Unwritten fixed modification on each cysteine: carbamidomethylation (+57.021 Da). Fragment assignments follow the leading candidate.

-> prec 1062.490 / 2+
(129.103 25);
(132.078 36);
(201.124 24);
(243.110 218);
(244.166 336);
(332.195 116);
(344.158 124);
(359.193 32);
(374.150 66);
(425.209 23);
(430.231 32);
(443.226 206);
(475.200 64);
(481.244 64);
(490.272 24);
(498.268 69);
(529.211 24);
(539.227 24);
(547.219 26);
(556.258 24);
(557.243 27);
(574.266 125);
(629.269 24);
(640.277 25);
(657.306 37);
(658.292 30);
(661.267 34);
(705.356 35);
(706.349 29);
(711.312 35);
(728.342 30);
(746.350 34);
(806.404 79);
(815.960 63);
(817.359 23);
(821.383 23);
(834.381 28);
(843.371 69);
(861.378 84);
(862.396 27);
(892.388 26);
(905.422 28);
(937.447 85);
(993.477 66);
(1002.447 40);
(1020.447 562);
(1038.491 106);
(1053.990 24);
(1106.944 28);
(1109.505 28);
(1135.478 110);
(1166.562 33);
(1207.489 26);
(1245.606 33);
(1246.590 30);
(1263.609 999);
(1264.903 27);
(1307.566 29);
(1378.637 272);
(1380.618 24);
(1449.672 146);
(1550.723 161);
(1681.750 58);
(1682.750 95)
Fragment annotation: 244.166 = y(2), 359.193 = y(3), 430.231 = y(4), 705.356 = y(6), 806.404 = y(7), 937.447 = y(8), 1038.491 = y(9), 1166.562 = y(11), 1263.609 = y(12), 1378.637 = y(13), 1449.672 = y(14), 1550.723 = y(15), 1681.750 = y(16), 905.422 = y(17) 2+, 201.124 = b(2), 443.226 = b(4), 574.266 = b(5), 746.350 = b(7), 861.378 = b(8), 129.103 = y(1)-H2O, 1245.606 = y(12)-H2O, 1246.590 = y(12)-NH3, 425.209 = b(4)-H2O, 556.258 = b(5)-H2O, 557.243 = b(5)-NH3, 657.306 = b(6)-H2O, 658.292 = b(6)-NH3, 728.342 = b(7)-H2O, 843.371 = b(8)-H2O, 1053.990 = prec-NH3 2+, 243.110 = internal-NQ, 344.158 = internal-TNQ, 374.150 = internal-NQM, 475.200 = internal-TNQM, 1682.750 = y(16) isotope
Ranked matches:
* VTNQMTADPGATMTFQADPK	99%
Formula: C89H142N24O32S2
Protein match: Meiotic recombination protein DMC1/LIM15 homolog (DMC1, Q14565)
Location: 266-285
Organism: Homo sapiens
Order not fixed by the main ion series: V1-T2, G10-A11, F15-Q16, P19-K20

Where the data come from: Material from Homo sapiens was analysed. These are HCD spectra.